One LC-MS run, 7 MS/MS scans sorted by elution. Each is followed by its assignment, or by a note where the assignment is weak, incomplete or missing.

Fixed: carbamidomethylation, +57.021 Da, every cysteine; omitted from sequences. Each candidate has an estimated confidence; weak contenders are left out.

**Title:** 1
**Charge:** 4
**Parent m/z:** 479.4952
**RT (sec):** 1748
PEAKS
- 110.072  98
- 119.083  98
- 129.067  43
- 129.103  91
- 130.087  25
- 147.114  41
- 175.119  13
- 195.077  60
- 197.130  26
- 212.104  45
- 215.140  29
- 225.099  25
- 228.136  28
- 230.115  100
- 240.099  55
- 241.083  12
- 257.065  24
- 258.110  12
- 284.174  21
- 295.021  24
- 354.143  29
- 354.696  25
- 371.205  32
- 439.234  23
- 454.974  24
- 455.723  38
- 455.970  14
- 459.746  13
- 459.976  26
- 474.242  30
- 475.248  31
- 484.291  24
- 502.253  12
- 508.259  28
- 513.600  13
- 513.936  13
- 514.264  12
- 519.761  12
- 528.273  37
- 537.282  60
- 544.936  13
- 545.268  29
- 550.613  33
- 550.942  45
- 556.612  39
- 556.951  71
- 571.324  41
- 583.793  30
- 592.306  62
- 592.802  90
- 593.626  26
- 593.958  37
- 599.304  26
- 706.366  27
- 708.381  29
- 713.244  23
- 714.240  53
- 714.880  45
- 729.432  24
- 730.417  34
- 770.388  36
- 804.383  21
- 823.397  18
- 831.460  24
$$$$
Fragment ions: imm(H) = 110.072, y1-18 = 129.103, y1-17 = 130.087, y1 = 147.114, b2-18 = 212.104, b2 = 230.115, y2 = 284.174, y6^2 = 354.696, y3 = 371.205, y8-18^2 = 459.746, y4 = 484.291, y9-18^2 = 528.273, y9^2 = 537.282, y5 = 571.324, y10-18^2 = 592.306, y10-17^2 = 592.802, y12-17^2 = 706.366, y6 = 708.381, y12^2 = 714.880, y13-17^2 = 770.388
Sequence: TQEQNIQHLN[Deamidated]HSLSHK
ID confidence: fairly confident, 90%
Formula: C80H127N27O28
Error: +9.0 ppm
Intensity explained: 42%
Source protein: Myomegalin (PDE4DIP, Q5VU43)

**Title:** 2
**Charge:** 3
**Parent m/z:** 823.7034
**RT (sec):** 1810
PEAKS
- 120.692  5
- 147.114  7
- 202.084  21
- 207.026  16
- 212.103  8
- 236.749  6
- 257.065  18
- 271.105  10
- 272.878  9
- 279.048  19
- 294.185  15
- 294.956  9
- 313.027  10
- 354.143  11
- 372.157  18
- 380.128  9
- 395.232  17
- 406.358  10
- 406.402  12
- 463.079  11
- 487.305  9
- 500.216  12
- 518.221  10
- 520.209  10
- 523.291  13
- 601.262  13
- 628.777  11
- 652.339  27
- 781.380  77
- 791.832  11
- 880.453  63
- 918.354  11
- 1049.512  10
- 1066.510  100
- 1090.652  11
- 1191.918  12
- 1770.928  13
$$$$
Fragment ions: y1 = 147.114, b2 = 202.084, b3-18 = 271.105, y2 = 294.185, b4-18 = 372.157, y3 = 395.232, b5-18 = 500.216, b5 = 518.221, y4 = 523.291, b6-18 = 601.262, y5 = 652.339, y6 = 781.380, y7 = 880.453, y9 = 1066.510
Sequence: NSSTQTQNGNENQGEVEEQTFK
ID confidence: fairly confident, 90%
Formula: C98H153N31O44
Error: +7.9 ppm
Intensity explained: 62%
Source protein: A-kinase anchor protein 9 (AKAP9, Q99996)

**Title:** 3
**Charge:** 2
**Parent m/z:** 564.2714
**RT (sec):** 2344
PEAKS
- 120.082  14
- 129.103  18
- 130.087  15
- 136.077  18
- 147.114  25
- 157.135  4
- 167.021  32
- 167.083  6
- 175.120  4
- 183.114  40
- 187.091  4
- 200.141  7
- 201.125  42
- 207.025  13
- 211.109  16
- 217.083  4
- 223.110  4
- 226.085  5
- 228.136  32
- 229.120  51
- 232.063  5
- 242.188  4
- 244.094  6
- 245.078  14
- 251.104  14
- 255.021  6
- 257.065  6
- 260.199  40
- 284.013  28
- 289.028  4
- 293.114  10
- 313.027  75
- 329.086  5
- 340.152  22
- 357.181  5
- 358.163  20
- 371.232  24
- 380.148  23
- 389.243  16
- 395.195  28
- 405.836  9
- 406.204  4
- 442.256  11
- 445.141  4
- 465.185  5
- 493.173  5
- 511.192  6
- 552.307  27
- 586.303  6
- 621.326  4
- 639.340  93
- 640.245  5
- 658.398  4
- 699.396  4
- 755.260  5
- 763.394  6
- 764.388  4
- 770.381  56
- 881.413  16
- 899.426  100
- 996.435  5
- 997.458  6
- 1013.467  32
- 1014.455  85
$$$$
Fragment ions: y1-18 = 129.103, y1-17 = 130.087, imm(Y) = 136.077, y1 = 147.114, a2 = 201.125, b2-18 = 211.109, internal N[Deamidated]E-28 = 217.083, internal SY-28 = 223.110, b2 = 229.120, y2-18 = 242.188, internal N[Deamidated]E = 245.078, internal SY = 251.104, y2 = 260.199, internal YE = 293.114, b3-18 = 340.152, b3 = 358.163, y3-18 = 371.232, internal SYE = 380.148, y3 = 389.243, internal YEL = 406.204, internal EMSY = 511.192, y4 = 552.307, y5-18 = 621.326, y5 = 639.340, y6 = 770.381, y7-18 = 881.413, y7 = 899.426, y8-18 = 996.435, y8 = 1014.455
Sequence: LN[Deamidated]EMSYELK
ID confidence: confident, 98%
Formula: C49H78N10O18S
Error: +5.9 ppm
Intensity explained: 64%
Source protein: Myomegalin (PDE4DIP, Q5VU43)

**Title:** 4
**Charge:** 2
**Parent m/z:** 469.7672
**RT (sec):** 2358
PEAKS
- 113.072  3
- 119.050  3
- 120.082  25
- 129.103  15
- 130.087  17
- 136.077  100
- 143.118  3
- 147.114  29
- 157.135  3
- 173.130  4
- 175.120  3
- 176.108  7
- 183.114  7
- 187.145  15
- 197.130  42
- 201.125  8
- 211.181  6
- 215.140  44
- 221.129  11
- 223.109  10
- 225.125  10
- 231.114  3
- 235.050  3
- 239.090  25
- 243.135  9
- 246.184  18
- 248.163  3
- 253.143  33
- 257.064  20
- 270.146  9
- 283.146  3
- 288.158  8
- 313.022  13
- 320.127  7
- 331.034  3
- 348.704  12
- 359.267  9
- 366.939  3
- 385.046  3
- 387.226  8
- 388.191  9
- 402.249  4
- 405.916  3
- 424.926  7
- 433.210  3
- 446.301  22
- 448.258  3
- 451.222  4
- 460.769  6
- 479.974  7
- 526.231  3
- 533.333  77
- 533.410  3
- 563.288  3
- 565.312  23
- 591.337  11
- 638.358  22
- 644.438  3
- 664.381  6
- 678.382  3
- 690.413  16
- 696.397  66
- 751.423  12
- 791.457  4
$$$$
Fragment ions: y1-18 = 129.103, y1-17 = 130.087, imm(Y) = 136.077, y1 = 147.114, internal SL-28 = 173.130, internal SL-18 = 183.114, internal SL = 201.125, a2 = 215.140, b2-18 = 225.125, b2 = 243.135, y2 = 246.184, internal SSL-18 = 270.146, internal SSL = 288.158, y6^2 = 348.704, y3 = 359.267, internal SSLV = 387.226, b3-18 = 388.191, y4 = 446.301, internal LYSS = 451.222, y5 = 533.333, y6-18 = 678.382, y6 = 696.397
Sequence: Q[Deamidated]LYSSLVK
ID confidence: confident, 99%
Formula: C43H71N9O14
Error: +8.3 ppm
Intensity explained: 56%
Source protein: Myomegalin (PDE4DIP, Q5VU43)

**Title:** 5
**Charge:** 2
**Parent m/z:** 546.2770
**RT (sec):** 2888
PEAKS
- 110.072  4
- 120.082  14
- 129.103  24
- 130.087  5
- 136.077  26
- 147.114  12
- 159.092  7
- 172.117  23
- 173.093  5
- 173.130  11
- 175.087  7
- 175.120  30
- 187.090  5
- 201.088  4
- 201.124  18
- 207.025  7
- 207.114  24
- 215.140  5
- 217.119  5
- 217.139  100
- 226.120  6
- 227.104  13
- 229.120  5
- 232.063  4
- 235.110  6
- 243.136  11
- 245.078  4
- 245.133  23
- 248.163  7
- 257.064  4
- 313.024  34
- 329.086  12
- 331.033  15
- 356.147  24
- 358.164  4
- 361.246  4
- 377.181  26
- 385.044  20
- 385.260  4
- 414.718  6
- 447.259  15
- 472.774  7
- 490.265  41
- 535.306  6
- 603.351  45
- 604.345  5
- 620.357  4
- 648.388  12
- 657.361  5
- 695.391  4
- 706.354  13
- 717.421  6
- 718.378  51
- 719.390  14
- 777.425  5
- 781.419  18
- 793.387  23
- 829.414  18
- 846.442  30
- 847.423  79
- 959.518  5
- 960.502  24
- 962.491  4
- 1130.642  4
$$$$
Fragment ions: internal LS-28 = 173.130, y1 = 175.120, internal LS = 201.124, internal LQ[Deamidated]-28 = 215.140, a2 = 217.139, internal DL = 229.120, internal LQ[Deamidated] = 243.136, internal Q[Deamidated]D = 245.078, b2 = 245.133, internal LQ[Deamidated]D = 358.164, y3 = 377.181, y4 = 490.265, y5 = 603.351, y6 = 718.378, y7-18 = 829.414, y7 = 847.423, y8 = 960.502
Sequence: MLQ[Deamidated]DLLSDR
ID confidence: confident, 99%
Formula: C45H78N12O17S
Error: +6.0 ppm
Intensity explained: 49%
Source protein: Myomegalin (PDE4DIP, Q5VU43)

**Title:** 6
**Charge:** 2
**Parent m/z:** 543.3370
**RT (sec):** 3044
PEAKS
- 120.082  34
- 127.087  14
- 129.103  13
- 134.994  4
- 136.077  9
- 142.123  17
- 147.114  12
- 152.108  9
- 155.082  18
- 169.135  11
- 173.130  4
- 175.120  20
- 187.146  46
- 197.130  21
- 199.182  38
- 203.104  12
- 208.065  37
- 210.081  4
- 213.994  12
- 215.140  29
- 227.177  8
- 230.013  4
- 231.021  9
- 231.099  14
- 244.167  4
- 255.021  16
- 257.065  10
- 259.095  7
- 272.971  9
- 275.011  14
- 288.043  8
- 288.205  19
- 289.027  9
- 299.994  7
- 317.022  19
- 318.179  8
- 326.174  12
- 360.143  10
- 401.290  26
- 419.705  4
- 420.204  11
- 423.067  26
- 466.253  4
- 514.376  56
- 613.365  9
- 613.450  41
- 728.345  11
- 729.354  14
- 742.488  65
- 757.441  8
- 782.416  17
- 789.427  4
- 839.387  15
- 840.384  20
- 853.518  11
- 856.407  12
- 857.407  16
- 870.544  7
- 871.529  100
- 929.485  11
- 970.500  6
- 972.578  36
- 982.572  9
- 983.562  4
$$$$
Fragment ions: y1 = 175.120, a2 = 187.146, b2-18 = 197.130, internal LL-28 = 199.182, internal TQ[Deamidated]-28 = 203.104, b2 = 215.140, internal LL = 227.177, internal TQ[Deamidated] = 231.099, internal Q[Deamidated]E = 259.095, y2 = 288.205, b3-18 = 326.174, internal TQ[Deamidated]E = 360.143, y3 = 401.290, y4 = 514.376, y5 = 613.450, y6 = 742.488, y7-18 = 853.518, y7 = 871.529, y8 = 972.578
Sequence: LTQ[Deamidated]EVLLLR
ID confidence: confident, 99%
Formula: C49H88N12O15
Error: +9.4 ppm
Intensity explained: 52%
Source protein: Myomegalin (PDE4DIP, Q5VU43)

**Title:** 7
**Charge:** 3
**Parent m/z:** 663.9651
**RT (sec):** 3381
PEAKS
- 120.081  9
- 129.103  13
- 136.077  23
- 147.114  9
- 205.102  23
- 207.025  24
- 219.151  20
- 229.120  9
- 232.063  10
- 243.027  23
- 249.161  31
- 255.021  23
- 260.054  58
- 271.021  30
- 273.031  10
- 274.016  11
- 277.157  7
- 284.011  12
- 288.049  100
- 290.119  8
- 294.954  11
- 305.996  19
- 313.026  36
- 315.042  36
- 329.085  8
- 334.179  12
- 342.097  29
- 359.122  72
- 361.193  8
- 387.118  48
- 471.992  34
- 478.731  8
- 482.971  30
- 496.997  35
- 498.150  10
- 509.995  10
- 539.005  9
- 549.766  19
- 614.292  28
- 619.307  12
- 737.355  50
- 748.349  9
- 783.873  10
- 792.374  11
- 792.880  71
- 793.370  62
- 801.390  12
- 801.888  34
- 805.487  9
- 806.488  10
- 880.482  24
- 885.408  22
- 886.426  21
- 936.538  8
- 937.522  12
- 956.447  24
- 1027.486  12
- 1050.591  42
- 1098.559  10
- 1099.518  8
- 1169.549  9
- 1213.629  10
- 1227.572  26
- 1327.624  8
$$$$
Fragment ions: imm(F) = 120.081, y1-18 = 129.103, y1 = 147.114, y8^2 = 478.731, y10^2 = 549.766, y11^2 = 614.292, y5 = 619.307, y13^2 = 737.355, y6 = 748.349, y14-18^2 = 792.374, y14-17^2 = 792.880, y14^2 = 801.390, y14^2+i = 801.888, y7 = 885.408, y8 = 956.447, y9 = 1027.486, y11 = 1227.572
Sequence: QCVQFVEAAAHESEQQK as its M+1 isotope
ID confidence: doubtful, 35%
Other possibilities: Q[Deamidated]CVQFVEAAAHESEQQK - doubtful, 30%; QCVQ[Deamidated]FVEAAAHESEQQK - doubtful, 25%
Source protein: Myomegalin (PDE4DIP, Q5VU43)

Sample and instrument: The origin of the sample is Homo sapiens. Proteins were cut into peptides with trypsin. Dissociation method: HCD.